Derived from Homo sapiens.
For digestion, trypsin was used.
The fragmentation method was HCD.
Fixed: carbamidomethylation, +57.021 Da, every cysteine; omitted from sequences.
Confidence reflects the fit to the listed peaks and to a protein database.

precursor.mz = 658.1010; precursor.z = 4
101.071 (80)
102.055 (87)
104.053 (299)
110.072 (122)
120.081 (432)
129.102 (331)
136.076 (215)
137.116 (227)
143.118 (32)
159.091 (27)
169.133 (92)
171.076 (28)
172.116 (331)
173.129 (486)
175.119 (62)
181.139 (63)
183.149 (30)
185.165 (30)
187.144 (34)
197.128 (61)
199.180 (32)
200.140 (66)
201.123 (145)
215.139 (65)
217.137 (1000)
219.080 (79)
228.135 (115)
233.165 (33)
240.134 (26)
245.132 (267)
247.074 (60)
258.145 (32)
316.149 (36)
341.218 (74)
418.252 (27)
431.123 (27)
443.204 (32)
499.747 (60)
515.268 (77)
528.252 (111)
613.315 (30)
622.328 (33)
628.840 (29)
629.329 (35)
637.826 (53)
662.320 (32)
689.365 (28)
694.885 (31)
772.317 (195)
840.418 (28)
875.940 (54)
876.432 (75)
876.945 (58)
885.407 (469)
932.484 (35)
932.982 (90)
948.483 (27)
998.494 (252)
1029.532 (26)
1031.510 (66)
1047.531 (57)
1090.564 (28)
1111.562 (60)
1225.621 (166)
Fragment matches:
101.071	imm Q
102.055	imm E
104.053	imm M
110.072	imm H
120.081	imm F
175.119	y1
187.144	int. TL-28
197.128	int. TL-18
200.140	int. IN-28
215.139	int. TL
217.137	a2
228.135	int. IN
240.134	int. VGT-18
245.132	b2
258.145	int. VGT
341.218	int. INL
443.204	y7^2
499.747	y8^2
528.252	y4
613.315	y10^2
637.826	b12-17^2
772.317	y6
885.407	y7
998.494	y8
1111.562	y9
1225.621	y10
Best hit: MIVGTLKGFDQTINLILDESHER (high, 90%)
Modifications: none
Formula: C115H189N31O37S
Calculated mass: 2628.3581 Da
Mass error: +6.4 ppm
Bonds covered: 8 of 22
Organism: Homo sapiens
Order not fixed by the main ion series: M1-I2, V3-I13, D18-E19, S20-E22